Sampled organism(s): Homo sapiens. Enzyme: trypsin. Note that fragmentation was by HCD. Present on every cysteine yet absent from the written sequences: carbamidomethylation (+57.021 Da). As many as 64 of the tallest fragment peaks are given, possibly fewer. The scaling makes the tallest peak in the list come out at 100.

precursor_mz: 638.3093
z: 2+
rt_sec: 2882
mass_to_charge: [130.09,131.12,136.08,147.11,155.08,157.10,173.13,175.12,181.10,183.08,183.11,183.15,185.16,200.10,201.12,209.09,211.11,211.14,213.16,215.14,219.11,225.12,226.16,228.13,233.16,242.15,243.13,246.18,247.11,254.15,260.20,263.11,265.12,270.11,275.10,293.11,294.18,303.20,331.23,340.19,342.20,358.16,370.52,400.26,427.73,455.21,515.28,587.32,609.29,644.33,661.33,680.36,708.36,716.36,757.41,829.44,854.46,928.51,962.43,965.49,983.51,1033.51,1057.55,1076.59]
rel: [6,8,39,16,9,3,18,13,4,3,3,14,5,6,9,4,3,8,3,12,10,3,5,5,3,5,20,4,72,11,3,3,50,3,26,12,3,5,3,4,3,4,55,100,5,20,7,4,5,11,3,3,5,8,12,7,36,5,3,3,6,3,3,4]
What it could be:
  [Acetyl]-SYEPLEDPGVK - 0.99
Formula: C57H86N12O21 | Precursor error: +0.8 ppm | Matched intensity: 61% | Protein match: Transaldolase (TALDO1, P37837) | Protein positions: 205-215 | Protein's organism: Homo sapiens | Residues the ladder does not order: S1-Y2
Assigned peaks: {"400.26": "y4", "265.12": "a2", "136.08": "imm(Y)", "854.46": "y8", "275.10": "b2-H2O", "455.21": "internal-PLED", "243.13": "internal-LE", "147.11": "y1", "183.15": "internal-PL-CO", "757.41": "y7", "293.11": "b2", "215.14": "internal-LE-CO", "644.33": "y6", "254.15": "internal-PGV", "155.08": "internal-PG", "211.14": "internal-PL", "515.28": "y5", "130.09": "y1-NH3", "983.51": "y9", "609.29": "internal-PLEDPG", "427.73": "y8++", "303.20": "y3", "340.19": "internal-EPL", "246.18": "y2", "358.16": "internal-LED", "965.49": "y9-H2O", "225.12": "internal-LE-H2O", "157.10": "internal-GV", "270.11": "internal-DPG"}